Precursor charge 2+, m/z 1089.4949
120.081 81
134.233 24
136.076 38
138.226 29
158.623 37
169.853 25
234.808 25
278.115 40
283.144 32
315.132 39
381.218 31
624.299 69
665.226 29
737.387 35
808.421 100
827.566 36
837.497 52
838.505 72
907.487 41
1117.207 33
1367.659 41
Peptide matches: {"GEFYNEASNMQVAINEAYK": "90%"}
Molecular formula: C95H140N24O33S | Theoretical neutral mass: 2176.9735 Da | Precursor error: +0.8 ppm | Share of listed intensity explained: 57% | Cleavages seen: 6 of 18 | Stretches of unproven order: G1-A7, S8-Q11, N15-E16, A17-K19
Annotation:
F immonium: 120.08
Y immonium: 136.08
int YN: 278.12
int NEA: 315.13
y_3: 381.22
y_5: 624.30
y_6: 737.39
y_7: 808.42
y_8: 907.49
y_12: 1367.66

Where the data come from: Proteolytic enzyme: trypsin. Instrument of acquisition: Q Exactive HF.